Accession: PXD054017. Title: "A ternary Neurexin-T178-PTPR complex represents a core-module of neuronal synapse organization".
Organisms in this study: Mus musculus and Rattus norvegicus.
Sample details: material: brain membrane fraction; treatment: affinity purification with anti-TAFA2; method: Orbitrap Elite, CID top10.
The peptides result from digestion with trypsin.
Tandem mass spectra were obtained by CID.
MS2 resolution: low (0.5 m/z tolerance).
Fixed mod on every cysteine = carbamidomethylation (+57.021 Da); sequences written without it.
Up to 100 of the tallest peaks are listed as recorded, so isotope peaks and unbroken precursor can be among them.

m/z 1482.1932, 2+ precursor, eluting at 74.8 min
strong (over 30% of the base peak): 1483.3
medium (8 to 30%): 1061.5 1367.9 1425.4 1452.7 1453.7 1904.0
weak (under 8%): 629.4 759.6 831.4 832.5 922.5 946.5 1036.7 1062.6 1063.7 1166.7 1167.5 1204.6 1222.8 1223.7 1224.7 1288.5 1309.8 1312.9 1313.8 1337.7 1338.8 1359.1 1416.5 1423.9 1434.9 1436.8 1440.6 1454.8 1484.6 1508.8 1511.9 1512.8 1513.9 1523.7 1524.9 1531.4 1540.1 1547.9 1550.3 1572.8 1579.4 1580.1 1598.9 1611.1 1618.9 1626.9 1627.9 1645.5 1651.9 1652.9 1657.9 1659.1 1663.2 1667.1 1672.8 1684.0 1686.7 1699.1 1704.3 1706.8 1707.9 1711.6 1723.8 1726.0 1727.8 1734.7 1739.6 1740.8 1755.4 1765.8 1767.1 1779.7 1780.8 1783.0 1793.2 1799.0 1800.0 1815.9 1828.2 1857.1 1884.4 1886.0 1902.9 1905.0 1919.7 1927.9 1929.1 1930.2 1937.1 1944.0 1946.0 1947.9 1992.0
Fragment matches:
759.6	y6
922.5	y7 +Y
1036.7	y8 +N
1511.9	y12
1626.9	y13 +D
1902.9	y15 +YI
946.5	b8
1061.5	b9 +D
1337.7	b11 +YI
1452.7	b12 +D
1523.7	b13 +A
1651.9	b14 +Q
1799.0	b15 +F
1927.9	b16 +E
629.4	y5-NH3
1886.0	y15-NH3
1309.8	a11
1062.6	b9 iso1
1453.7	b12 iso1
1652.9	b14 iso1
1800.0	b15 iso1
Putative peptide: DDSYRPIVDYIDAQFENYLQEELK [99%]
Formula: C133H195N31O46 | Calculated monoisotopic mass: 2962.3872 Da | Precursor mass error: -5.2 ppm | Intensity explained: 22% | Backbone bonds with an ion: 10 of 23 | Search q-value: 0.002 | Precursor neutral mass: 2962.372 Da